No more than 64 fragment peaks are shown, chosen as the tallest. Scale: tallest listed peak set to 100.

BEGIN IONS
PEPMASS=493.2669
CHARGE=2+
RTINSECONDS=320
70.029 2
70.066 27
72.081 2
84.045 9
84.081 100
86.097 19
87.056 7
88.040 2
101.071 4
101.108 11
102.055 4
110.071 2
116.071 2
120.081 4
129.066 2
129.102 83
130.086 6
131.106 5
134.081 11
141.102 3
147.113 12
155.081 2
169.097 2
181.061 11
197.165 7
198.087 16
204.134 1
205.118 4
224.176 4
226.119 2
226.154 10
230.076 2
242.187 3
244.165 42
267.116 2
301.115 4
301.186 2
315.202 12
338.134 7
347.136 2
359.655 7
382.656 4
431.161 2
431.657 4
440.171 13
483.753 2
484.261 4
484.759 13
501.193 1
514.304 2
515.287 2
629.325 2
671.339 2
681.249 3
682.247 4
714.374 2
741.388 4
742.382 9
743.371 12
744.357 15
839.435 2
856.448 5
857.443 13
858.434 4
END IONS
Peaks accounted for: 147.113 [y1+], 244.165 [y2+], 315.202 [y3+], 515.287 [y5+], 629.325 [y6+], 744.357 [y7+], 857.443 [y8+], 242.187 [b2+], 671.339 [b6+], 742.382 [b7+], 839.435 [b8+], 129.102 [y1-H2O+], 130.086 [y1-NH3+], 226.154 [y2-H2O+], 224.176 [b2-H2O+], 101.108 [a1+], 484.261 [precursor-H2O++], 484.759 [precursor-NH3++], 301.115 [int N[Deamidated]NA], 70.066 [imm P], 84.081 [imm K-NH3], 86.097 [imm L/I], 87.056 [imm N]
Sequence: KLN[Deamidated]NAQ[Deamidated]APK - 45% or KLN[Deamidated]N[Deamidated]AQAPK - 40%
Localization is not certain.

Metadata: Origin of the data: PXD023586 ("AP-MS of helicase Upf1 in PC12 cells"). Enzyme used for proteolysis: trypsin. Spectra from Q Exactive, fragmentation method HCD.